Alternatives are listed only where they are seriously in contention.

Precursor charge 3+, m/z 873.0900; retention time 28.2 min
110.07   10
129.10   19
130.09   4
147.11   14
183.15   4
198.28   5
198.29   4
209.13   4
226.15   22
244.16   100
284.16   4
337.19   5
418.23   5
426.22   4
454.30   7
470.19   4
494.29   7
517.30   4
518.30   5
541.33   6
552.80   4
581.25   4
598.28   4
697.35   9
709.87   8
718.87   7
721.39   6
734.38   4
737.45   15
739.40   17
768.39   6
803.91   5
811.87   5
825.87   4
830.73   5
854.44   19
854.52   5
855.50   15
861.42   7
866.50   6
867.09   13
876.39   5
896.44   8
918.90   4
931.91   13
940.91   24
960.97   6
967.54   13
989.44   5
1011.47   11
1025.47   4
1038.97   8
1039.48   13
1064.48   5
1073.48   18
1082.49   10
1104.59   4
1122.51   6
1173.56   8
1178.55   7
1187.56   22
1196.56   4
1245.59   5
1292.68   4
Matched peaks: y1 +K (147.11) | y2 +P (244.16) | y4 +PI (454.30) | y5 +S (541.33) | y7 +PV (737.45) | y8 +E (866.50) | y9 +T (967.54) | y10 +H (1104.59) | y10^2 (552.80) | y12 +TS (1292.68) | y16^2 (803.91) | y17^2 +N(deam) (861.42) | y19^2 +AQ (960.97) | b2 +KP (226.15) | b5 +ENE (598.28) | b6 +V (697.35) | b7 +A (768.39) | b8 +Q (896.44) | b9 +N(deam) (1011.47) | b12 +GGA (1196.56) | b16^2 (825.87) | b17^2 +T (876.39) | b18^2 +E (940.91) | b19^2 +P (989.44) | b20^2 +V (1038.97) | b21^2 +S (1082.49) | b23^2 +PI (1187.56) | y1-18 (129.10) | y1-17 (130.09) | b2-17 (209.13) | b3-18 (337.19) | b5-17 (581.25) | b18-18^2 (931.91) | b21-18^2 (1073.48) | b22-17^2 (1122.51) | parent-18^3 (867.09) | internal-PVS (284.16) | internal-PENE (470.19) | internal-PVSPI (494.29) | Imm-H (110.07) | b20^2 iso1 (1039.48)
Proposed sequence: KPENEVAQN(deam)GGAETSHTEPVSPIPK
Confidence in the match: confident
Monoisotopic mass: 2616.2667 Da
Explained intensity: 75%
Bond coverage: 17 of 24
From protein: SR-related and CTD-associated factor 4 (SCAF4, O95104)
Observed mass: 2616.248 Da

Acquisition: Sample: Homo sapiens. Proteolysis was carried out with trypsin. Peptide fragmentation: HCD.